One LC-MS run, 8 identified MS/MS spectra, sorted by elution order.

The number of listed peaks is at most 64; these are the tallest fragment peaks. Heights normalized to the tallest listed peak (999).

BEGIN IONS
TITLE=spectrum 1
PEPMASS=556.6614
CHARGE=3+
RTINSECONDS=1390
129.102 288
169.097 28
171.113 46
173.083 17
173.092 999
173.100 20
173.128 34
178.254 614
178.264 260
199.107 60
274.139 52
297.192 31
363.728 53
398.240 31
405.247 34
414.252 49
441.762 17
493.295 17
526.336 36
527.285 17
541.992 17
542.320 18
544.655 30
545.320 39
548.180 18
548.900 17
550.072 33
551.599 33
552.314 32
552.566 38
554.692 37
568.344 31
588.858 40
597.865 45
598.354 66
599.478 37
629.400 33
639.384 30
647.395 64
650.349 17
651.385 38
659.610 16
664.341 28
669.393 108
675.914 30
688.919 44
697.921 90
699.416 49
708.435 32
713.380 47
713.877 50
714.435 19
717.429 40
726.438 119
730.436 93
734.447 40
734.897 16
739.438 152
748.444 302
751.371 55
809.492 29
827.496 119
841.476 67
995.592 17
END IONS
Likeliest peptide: TPAKKTVTPAKAVTTPG
Confidence in the match: confident, 99%
Modified residues: none
Precursor error: +0.4 ppm
Intensity explained: 50%
Marked peaks: 173.092 -> y2 | 748.444 -> b15(2+) | 739.438 -> b15-H2O(2+) | 827.496 -> b8 | 697.921 -> b14(2+) | 841.476 -> y9 | 647.395 -> b13(2+) | 199.107 -> b2 | 363.728 -> b7(2+) | 274.139 -> y3 | 414.252 -> b8(2+) | 171.113 -> a2 | 597.865 -> b12(2+) | 688.919 -> b14-H2O(2+) | 588.858 -> b12-H2O(2+) | 526.336 -> b5 | 405.247 -> b8-H2O(2+) | 708.435 -> b7-H2O | 568.344 -> int PAKAVT | 297.192 -> int PAK | 398.240 -> b4 | 809.492 -> b8-H2O | 169.097 -> int PA | 995.592 -> b10 | 527.285 -> y6-H2O

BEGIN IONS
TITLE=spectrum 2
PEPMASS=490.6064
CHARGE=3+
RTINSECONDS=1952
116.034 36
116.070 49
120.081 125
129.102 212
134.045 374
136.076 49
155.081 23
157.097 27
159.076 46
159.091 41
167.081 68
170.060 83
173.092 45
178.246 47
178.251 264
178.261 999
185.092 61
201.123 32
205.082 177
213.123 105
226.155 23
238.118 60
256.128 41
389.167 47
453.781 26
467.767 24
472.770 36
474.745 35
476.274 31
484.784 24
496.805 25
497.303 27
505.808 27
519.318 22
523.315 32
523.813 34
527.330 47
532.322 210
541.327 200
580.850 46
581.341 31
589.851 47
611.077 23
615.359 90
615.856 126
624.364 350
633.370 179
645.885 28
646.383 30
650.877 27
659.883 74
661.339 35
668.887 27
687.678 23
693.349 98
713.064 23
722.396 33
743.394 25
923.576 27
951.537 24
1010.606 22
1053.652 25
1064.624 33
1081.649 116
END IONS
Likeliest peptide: QGGAKRVIISAPSAD
Confidence in the match: probable, 90%
Modified residues: none
Precursor error: -1.6 ppm
Intensity explained: 41%
Marked peaks: 134.045 -> y1 | 624.364 -> b13-H2O(2+) | 532.322 -> b11-H2O(2+) | 541.327 -> b11(2+) | 633.370 -> b13(2+) | 205.082 -> y2 | 1081.649 -> b11 | 659.883 -> b14-H2O(2+) | 238.118 -> int SAP-H2O | 589.851 -> b12(2+) | 389.167 -> y4 | 580.850 -> b12-H2O(2+) | 256.128 -> int SAP | 116.034 -> y1-H2O | 1064.624 -> b11-NH3 | 581.341 -> b12-NH3(2+) | 497.303 -> b10-H2O(2+)+i | 923.576 -> b9 | 505.808 -> b10(2+) | 668.887 -> b14(2+) | 453.781 -> b9-NH3(2+) | 496.805 -> b10-H2O(2+) | 1053.652 -> a11 | 1010.606 -> b10

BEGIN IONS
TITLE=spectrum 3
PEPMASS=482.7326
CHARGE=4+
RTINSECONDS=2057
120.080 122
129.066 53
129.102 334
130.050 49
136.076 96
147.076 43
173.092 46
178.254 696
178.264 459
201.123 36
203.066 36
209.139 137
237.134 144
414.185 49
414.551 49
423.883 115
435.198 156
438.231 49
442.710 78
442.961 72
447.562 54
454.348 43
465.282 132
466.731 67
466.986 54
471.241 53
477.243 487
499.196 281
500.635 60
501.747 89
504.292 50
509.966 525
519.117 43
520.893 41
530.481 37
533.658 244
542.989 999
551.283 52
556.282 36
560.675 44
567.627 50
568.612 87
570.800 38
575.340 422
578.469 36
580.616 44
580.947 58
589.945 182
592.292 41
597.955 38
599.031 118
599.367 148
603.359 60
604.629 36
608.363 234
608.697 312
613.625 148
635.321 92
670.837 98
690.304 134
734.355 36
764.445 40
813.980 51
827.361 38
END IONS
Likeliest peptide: HVM(ox)DYRALVHERDEAA
Confidence in the match: probable, 90%
Modified residues: oxidation on M3
Precursor error: +0.3 ppm
Intensity explained: 25%
Marked peaks: 477.243 -> y12(3+) | 499.196 -> b4 | 589.945 -> b14(3+) | 435.198 -> b4-CH4SO | 613.625 -> b15(3+) | 237.134 -> b2 | 209.139 -> a2 | 690.304 -> y6 | 136.076 -> Y immonium | 501.747 -> b8(2+) | 466.731 -> prec-CH4SO(4+) | 466.986 -> prec-CH4SO(4+)+i | 551.283 -> b9(2+) | 504.292 -> int YRAL | 414.185 -> y7(2+) | 827.361 -> y7

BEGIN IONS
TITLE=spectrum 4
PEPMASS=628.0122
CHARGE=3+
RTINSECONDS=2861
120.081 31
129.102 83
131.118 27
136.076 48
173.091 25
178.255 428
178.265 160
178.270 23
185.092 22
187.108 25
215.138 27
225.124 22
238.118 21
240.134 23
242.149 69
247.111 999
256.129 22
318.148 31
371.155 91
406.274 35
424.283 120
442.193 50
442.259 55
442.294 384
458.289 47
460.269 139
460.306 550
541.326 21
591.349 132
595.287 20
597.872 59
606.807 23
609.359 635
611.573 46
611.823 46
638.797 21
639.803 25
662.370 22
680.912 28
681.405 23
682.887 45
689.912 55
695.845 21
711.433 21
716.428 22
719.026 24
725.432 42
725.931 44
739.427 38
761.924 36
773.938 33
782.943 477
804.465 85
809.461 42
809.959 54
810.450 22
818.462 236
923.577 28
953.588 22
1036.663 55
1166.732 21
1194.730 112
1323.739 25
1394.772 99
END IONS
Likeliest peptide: LQGGAKRVIISAPSADAPM
Confidence in the match: confident, 99%
Modified residues: none
Precursor error: +0.3 ppm
Intensity explained: 41%
Marked peaks: 247.111 -> y2 | 782.943 -> b16(2+) | 818.462 -> b17(2+) | 1194.730 -> b12 | 371.155 -> int PSAD | 242.149 -> b2 | 597.872 -> b12(2+) | 1036.663 -> b10 | 689.912 -> b14(2+) | 809.959 -> b17-H2O(2+)+i | 442.193 -> int PSADA | 725.931 -> b15(2+)+i | 725.432 -> b15(2+) | 809.461 -> b17-H2O(2+) | 773.938 -> b16-H2O(2+) | 318.148 -> y3 | 680.912 -> b14-H2O(2+) | 923.577 -> b9 | 256.129 -> int SAP | 225.124 -> b2-NH3 | 716.428 -> b15-H2O(2+) | 238.118 -> int SAP-H2O | 1166.732 -> a12

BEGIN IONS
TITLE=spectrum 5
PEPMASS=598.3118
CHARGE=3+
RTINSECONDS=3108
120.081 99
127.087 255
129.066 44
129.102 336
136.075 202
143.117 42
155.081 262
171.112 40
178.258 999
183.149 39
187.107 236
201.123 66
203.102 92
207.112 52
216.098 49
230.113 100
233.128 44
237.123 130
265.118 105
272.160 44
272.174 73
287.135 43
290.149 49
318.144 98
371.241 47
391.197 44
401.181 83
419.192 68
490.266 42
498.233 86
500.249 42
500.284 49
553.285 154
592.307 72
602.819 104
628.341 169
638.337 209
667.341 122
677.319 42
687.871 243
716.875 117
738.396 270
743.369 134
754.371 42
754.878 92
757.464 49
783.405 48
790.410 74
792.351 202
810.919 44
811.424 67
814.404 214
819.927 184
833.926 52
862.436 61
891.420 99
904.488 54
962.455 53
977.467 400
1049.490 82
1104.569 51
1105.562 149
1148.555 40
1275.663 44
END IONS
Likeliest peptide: GPYTVAVKYADQEVPR
Confidence in the match: confident, 99%
Modified residues: none
Precursor error: -1.1 ppm
Intensity explained: 55%
Marked peaks: 977.467 -> y8 | 738.396 -> y13(2+) | 155.081 -> b2 | 127.087 -> a2 | 687.871 -> y12(2+) | 814.404 -> y7 | 638.337 -> y11(2+) | 136.075 -> Y immonium | 819.927 -> y14(2+) | 628.341 -> y5 | 553.285 -> y9(2+) | 1105.562 -> y9 | 743.369 -> y6 | 237.123 -> int YT-CO | 265.118 -> int YT | 602.819 -> y10(2+) | 318.144 -> b3 | 401.181 -> b4-H2O | 272.174 -> y2 | 592.307 -> prec-H2O(3+) | 419.192 -> b4 | 811.424 -> y14-H2O(2+)+i | 201.123 -> int TV | 290.149 -> a3 | 500.284 -> y4 | 371.241 -> y3 | 1275.663 -> y11 | 391.197 -> a4 | 810.919 -> y14-H2O(2+) | 272.160 -> int TVA | 143.117 -> int VA-CO | 500.249 -> b5-H2O | 490.266 -> b9(2+) | 171.112 -> int VA | 1148.555 -> b11-NH3
Looks chimeric with: AGSFVGKVSAVDKDFGPN, charge 3, m/z 598.97; its peaks: 129.066 -> b2 | 216.098 -> b3 | 230.113 -> y2 | 287.135 -> y3 | 792.351 -> y7 | 891.420 -> y8 | 904.488 -> b10 | 962.455 -> y9 | 1049.490 -> y10

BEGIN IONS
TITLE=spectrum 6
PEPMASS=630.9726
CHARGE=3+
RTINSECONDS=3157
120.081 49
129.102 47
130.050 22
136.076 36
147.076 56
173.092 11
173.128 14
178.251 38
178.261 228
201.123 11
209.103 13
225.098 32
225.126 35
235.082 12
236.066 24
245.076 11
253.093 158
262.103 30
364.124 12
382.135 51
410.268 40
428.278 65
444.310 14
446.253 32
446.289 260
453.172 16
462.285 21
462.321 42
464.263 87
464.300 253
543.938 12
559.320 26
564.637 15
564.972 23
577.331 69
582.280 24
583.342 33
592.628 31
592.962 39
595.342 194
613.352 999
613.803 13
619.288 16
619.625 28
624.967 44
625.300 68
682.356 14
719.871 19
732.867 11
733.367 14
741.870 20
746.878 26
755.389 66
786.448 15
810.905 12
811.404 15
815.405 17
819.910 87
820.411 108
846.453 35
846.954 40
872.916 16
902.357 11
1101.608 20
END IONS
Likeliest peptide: DHEAFLGREVAKEFDQ
Confidence in the match: probable, 90%
Modified residues: none
Precursor error: +2.7 ppm
Intensity explained: 27%
Marked peaks: 253.093 -> b2 | 820.411 -> y14(2+)+i | 819.910 -> y14(2+) | 625.300 -> prec-NH3(3+) | 755.389 -> y13(2+) | 147.076 -> y1 | 382.135 -> b3 | 120.081 -> F immonium | 624.967 -> prec-H2O(3+) | 592.962 -> y15(3+)+i | 225.098 -> a2 | 592.628 -> y15(3+) | 262.103 -> y2 | 746.878 -> y13-NH3(2+) | 130.050 -> y1-NH3 | 741.870 -> b13(2+) | 719.871 -> y12(2+) | 815.405 -> b14(2+) | 872.916 -> b15(2+) | 453.172 -> b4 | 811.404 -> y14-H2O(2+)+i | 733.367 -> b13-H2O(2+)+i | 810.905 -> y14-H2O(2+) | 364.124 -> b3-H2O | 235.082 -> b2-H2O | 732.867 -> b13-H2O(2+) | 245.076 -> y2-NH3

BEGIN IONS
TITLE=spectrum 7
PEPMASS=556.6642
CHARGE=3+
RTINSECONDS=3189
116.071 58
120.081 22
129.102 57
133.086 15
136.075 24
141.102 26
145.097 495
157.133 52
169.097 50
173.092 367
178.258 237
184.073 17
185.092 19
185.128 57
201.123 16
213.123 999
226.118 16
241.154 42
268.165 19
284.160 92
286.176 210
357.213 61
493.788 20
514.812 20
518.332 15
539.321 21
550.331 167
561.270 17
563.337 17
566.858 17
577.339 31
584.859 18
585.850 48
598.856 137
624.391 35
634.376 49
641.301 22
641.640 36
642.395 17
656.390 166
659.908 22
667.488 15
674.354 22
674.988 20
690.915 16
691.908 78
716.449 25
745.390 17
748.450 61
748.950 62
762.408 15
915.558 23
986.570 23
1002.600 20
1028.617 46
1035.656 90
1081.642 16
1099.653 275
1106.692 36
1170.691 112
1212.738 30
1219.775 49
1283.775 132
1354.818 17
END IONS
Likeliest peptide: TALAPSTM(ox)KIKIIAPP
Confidence in the match: probable, 90%
Modified residues: oxidation on M8
Precursor error: +1.0 ppm
Intensity explained: 62%
Marked peaks: 213.123 -> y2 | 145.097 -> a2 | 173.092 -> b2 | 286.176 -> b3 | 656.390 -> y12(2+) | 598.856 -> y11-H2O(2+) | 284.160 -> y3 | 691.908 -> y13(2+) | 748.950 -> y14(2+)+i | 357.213 -> b4 | 748.450 -> y14(2+) | 116.071 -> y1 | 185.128 -> int AL | 157.133 -> int AL-CO | 169.097 -> int AP | 624.391 -> y12-CH4SO(2+) | 141.102 -> int AP-CO | 716.449 -> y14-CH4SO(2+) | 674.354 -> int PSTM(ox)KI | 659.908 -> y13-CH4SO(2+) | 268.165 -> b3-H2O | 185.092 -> int PS | 561.270 -> int PSTM(ox)K

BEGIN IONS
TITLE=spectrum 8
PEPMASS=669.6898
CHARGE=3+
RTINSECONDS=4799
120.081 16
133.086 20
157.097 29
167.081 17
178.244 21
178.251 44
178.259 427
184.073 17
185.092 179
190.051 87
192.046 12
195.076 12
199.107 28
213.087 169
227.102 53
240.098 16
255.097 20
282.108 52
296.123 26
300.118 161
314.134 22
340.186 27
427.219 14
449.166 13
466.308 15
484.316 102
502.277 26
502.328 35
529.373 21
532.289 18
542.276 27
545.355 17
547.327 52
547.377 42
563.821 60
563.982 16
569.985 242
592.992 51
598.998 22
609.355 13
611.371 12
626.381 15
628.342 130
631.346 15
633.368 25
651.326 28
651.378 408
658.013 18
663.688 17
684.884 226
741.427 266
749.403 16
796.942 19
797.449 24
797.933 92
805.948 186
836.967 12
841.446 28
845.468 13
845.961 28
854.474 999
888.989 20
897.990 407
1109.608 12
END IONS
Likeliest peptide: DPSPELLEFTSARYIRL
Confidence in the match: probable, 90%
Modified residues: none
Precursor error: +0.1 ppm
Intensity explained: 67%
Marked peaks: 854.474 -> y14(2+) | 897.990 -> y15(2+) | 741.427 -> y12(2+) | 569.985 -> y14(3+) | 684.884 -> y11(2+) | 805.948 -> y13(2+) | 185.092 -> a2 | 213.087 -> b2 | 300.118 -> b3 | 628.342 -> y10(2+) | 563.821 -> y9(2+) | 227.102 -> int PE | 547.327 -> y4-NH3 | 282.108 -> b3-H2O | 199.107 -> int PE-CO | 845.961 -> y14-NH3(2+) | 340.186 -> int PEL | 296.123 -> int SPE-H2O | 797.449 -> y13-H2O(2+)+i | 598.998 -> y15(3+) | 314.134 -> int SPE | 888.989 -> y15-H2O(2+) | 796.942 -> y13-H2O(2+) | 663.688 -> prec-H2O(3+) | 120.081 -> F immonium | 631.346 -> y16(3+) | 427.219 -> int SPEL | 845.468 -> y14-H2O(2+) | 1109.608 -> y9-NH3 | 195.076 -> b2-H2O

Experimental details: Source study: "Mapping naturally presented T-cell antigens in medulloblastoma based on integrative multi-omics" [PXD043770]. The sample originates from Homo sapiens. Conditions of this sample: material: brain tumor tissue; clinical group: medulloblastoma; extract: HLA class II immunoprecipitation (Tü39 and L243). Enzyme field: none; sample not digested. Instrument used: Orbitrap Fusion Lumos. Fragmentation used: HCD.